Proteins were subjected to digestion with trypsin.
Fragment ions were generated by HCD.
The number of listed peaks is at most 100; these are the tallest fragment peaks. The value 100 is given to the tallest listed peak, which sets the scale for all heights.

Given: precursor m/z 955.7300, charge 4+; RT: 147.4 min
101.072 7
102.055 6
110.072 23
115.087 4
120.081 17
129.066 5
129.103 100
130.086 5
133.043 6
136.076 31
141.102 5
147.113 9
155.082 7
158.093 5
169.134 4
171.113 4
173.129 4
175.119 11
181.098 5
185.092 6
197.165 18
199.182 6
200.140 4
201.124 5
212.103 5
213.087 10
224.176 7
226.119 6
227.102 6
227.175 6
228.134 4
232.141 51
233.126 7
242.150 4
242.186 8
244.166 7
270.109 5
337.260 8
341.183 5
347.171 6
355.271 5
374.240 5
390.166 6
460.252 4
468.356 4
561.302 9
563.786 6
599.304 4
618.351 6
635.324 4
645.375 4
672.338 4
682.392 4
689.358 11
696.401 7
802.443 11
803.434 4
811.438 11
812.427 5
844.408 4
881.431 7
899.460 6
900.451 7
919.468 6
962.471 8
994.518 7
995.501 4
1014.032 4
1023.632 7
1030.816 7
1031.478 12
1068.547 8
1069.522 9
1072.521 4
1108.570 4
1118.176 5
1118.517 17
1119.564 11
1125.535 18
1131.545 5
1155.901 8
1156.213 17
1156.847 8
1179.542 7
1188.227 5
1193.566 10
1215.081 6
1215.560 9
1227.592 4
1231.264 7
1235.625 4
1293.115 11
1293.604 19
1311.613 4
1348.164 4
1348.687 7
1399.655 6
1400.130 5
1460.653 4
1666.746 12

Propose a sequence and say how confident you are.
KLLLFDRHPDGVASVSFRDPEEADYC(+57.02)IQTLDGR
Estimated confidence: 90%
Lower-ranked matches: none found

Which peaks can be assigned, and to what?
m/z 175.119: y1
m/z 232.141: y2
m/z 347.171: y3
m/z 460.252: y4
m/z 561.302: y5
m/z 689.358: y6
m/z 802.443: y7
m/z 962.471: y8
m/z 1125.535: y9
m/z 1311.613: y11
m/z 1666.746: y14
m/z 1179.542: y20(2+)
m/z 1293.115: y23(2+)
m/z 1030.816: y27(3+)
m/z 1118.176: y29(3+)
m/z 1193.566: y31(3+)
m/z 1231.264: y32(3+)
m/z 242.186: b2
m/z 355.271: b3
m/z 468.356: b4
m/z 618.351: b10(2+)
m/z 696.401: b12(2+)
m/z 1348.164: b24(2+)
m/z 158.093: y1-NH3
m/z 672.338: y6-NH3
m/z 1293.604: y11-H2O
m/z 224.176: b2-H2O
m/z 337.260: b3-H2O
m/z 169.134: b3-H2O(2+)
m/z 228.134: internal GVA
m/z 270.109: internal PDG
m/z 101.072: imm Q
m/z 102.055: imm E
m/z 110.072: imm H
m/z 120.081: imm F
m/z 133.043: imm C(cam)
m/z 136.076: imm Y
m/z 1118.517: y29(3+) M+1